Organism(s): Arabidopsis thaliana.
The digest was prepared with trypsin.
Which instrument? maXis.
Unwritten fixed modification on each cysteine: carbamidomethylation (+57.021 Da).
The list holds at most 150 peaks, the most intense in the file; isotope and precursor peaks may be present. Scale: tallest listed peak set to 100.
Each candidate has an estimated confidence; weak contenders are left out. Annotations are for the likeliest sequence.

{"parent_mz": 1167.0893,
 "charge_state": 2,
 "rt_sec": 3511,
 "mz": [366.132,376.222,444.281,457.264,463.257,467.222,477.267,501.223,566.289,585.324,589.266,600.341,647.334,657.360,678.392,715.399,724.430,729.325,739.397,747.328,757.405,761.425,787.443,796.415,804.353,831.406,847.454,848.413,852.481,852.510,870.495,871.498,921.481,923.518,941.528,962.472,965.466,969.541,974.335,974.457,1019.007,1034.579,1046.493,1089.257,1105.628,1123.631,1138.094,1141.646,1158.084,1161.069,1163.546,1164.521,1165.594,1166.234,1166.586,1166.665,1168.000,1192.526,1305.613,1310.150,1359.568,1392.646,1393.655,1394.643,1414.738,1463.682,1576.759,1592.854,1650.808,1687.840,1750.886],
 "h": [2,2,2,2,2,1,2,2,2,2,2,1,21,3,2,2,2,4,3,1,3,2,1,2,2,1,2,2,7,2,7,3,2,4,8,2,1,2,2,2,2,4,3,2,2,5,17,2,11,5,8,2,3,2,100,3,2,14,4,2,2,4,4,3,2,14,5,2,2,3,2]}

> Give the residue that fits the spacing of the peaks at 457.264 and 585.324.
Measured gap 128.060 versus residue mass 128.059: a match to glutamine (Q).

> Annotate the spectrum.
376.222 (y4); 463.257 (y5); 647.334 (y7); 847.454 (y9); 962.472 (y10); 1192.526 (y12); 1305.613 (y13); 1392.646 (y14); 1463.682 (y15); 1576.759 (y16); 457.264 (b4); 585.324 (b5); 757.405 (b7); 870.495 (b8); 941.528 (b9); 1141.646 (b11); 739.397 (b7-H2O); 852.481 (b8-H2O); 923.518 (b9-H2O); 1123.631 (b11-H2O); 1158.084 (precursor-H2O^2); 871.498 (b8 M+1); 1393.655 (y14 M+1)

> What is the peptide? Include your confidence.
ITELQATIASIDDDSLPSSAGTK (0.99)